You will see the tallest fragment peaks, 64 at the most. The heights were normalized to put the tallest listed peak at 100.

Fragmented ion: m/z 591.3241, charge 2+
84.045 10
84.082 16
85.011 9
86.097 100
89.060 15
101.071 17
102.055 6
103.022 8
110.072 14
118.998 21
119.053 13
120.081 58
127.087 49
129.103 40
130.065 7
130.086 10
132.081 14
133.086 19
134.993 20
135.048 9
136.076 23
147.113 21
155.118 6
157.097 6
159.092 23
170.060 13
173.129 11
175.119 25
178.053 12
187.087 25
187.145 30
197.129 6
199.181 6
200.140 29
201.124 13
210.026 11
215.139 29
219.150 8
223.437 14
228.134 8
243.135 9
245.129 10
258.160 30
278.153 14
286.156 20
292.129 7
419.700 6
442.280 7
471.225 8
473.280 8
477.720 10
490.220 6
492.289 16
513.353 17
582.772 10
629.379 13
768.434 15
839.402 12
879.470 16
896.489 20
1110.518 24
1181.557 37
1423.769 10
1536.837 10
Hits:
1. VWQYITLMK [confident]
Mods: none
Monoisotopic mass: 1180.6315 Da
Intensity explained: 35%
Cleavages seen: 5 of 8
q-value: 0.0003
Order taken from the database: V1-W2, Y4-I5, T6-L7
Peak identities: 84.05 is immonium Q-17, 84.08 is immonium K-17, 86.10 is immonium L/I, 101.07 is immonium Q, 129.10 is y_1-18, 130.09 is y_1-17, 136.08 is immonium Y, 147.11 is y_1, 159.09 is immonium W, 258.16 is a_2, 278.15 is y_2, 286.16 is b_2, 492.29 is y_4, 768.43 is y_6, 879.47 is y_7-17, 896.49 is y_7

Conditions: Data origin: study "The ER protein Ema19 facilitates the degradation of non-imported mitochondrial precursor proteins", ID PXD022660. Organisms in this study: Chlamydomonas reinhardtii and Saccharomyces cerevisiae. Sample details: material: cell lysate; medium: full medium with 2% glucose; extract: GFP-Trap co-immunoprecipitation, on-bead tryptic digest. Enzyme used for proteolysis: trypsin. The instrument was Q Exactive HF. Peaks come from MaxQuant's processed lists, in which most multiply charged fragments are given as 1+.